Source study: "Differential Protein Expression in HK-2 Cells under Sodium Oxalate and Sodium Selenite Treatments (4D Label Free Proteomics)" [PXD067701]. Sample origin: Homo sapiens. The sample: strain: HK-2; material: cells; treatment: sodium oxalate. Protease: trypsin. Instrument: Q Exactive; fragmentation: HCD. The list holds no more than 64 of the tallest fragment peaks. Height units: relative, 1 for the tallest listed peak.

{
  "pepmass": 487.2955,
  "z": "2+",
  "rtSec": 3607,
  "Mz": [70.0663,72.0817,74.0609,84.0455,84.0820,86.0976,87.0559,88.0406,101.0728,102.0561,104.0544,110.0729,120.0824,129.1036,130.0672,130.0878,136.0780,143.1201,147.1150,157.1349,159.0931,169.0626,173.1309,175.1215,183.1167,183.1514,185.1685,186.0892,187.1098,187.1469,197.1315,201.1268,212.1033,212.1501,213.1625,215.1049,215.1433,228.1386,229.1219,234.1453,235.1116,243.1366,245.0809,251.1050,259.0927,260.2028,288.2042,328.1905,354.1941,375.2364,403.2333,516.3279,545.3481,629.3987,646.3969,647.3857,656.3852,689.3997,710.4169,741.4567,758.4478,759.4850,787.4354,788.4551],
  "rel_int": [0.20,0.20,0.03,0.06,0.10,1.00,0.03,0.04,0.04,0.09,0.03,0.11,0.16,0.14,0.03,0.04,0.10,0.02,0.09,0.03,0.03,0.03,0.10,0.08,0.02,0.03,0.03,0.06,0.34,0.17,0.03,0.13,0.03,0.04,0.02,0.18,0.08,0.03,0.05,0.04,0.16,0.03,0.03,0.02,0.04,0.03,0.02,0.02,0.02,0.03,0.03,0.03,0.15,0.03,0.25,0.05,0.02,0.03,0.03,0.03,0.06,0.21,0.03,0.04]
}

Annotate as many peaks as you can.
175.1215	y1 +R
288.2042	y2 +I
375.2364	y3 +S
545.3481	y5 +GL
646.3969	y6 +T
759.4850	y7 +L
215.1049	b2 +DV
328.1905	b3 +L
88.0406	a1
187.1098	a2
173.1309	int LS-CO
183.1167	int LS-H2O
185.1685	int VL-CO
187.1469	int LT-CO
197.1315	int LT-H2O
201.1268	int LS
213.1625	int VL
215.1433	int LT
72.0817	immonium V
74.0609	immonium T
86.0976	immonium L/I

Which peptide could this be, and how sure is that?
DVLTGLSIR
Probability: 99%
Also possible: none close

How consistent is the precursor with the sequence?
With a calculated m/z of 487.2875, the error comes to +16.5 ppm.

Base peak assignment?
m/z 86.0976 is immonium L/I: the immonium ion of leucine or isoleucine.

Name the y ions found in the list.
y1, y2, y3, y5, y6 and y7.

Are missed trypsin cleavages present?
Missed cleavages: none.